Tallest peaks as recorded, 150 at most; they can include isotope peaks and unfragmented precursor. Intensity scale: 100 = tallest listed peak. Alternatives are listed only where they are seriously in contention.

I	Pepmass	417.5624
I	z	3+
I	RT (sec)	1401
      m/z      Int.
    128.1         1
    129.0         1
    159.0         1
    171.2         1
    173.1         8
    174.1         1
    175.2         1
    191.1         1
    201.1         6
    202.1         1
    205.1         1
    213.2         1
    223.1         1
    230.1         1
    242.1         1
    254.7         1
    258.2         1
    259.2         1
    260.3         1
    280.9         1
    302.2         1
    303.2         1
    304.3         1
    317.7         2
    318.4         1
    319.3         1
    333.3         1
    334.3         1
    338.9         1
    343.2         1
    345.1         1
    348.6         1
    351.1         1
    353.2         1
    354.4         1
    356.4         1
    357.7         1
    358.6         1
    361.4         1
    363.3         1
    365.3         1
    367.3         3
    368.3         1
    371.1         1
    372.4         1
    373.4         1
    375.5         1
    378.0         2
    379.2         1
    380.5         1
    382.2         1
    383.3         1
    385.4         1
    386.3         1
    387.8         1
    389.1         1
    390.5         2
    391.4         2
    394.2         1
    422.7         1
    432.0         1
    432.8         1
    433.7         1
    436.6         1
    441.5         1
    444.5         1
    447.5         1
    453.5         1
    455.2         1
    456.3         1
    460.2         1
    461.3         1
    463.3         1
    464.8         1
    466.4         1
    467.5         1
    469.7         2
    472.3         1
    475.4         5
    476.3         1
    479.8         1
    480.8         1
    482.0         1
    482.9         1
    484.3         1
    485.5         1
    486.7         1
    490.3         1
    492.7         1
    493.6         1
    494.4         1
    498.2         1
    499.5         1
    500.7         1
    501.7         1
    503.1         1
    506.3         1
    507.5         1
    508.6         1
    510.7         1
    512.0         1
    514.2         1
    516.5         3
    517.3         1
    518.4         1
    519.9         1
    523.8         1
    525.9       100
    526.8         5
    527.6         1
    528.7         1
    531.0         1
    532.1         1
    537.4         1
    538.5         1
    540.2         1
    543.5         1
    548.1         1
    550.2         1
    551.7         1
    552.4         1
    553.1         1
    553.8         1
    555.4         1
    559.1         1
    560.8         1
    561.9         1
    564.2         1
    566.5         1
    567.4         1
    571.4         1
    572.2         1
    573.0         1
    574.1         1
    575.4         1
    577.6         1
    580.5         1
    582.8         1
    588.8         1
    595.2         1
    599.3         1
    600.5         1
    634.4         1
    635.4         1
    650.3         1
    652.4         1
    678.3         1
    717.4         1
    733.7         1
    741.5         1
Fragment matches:
367.3 → y6^2
475.4 → y8^2 +SE
525.9 → y9^2 +T
201.1 → b2 +TV
173.1 → a2
Best hit: TVTSEVPFSKR, 99%
Mods: none | Backbone bonds with an ion: 3 of 10 | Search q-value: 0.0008 | Species: Homo sapiens | Cleavage: one end was not made by the enzyme | Order not fixed by the main ion series: T1-V2, S4-E5, V6-R11

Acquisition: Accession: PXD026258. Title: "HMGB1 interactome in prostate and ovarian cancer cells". Source species: Homo sapiens. Enzyme: trypsin. Recorded with CID fragmentation (instrument: LTQ Orbitrap Velos). Fragment masses are of low resolution, good to about 0.5 m/z.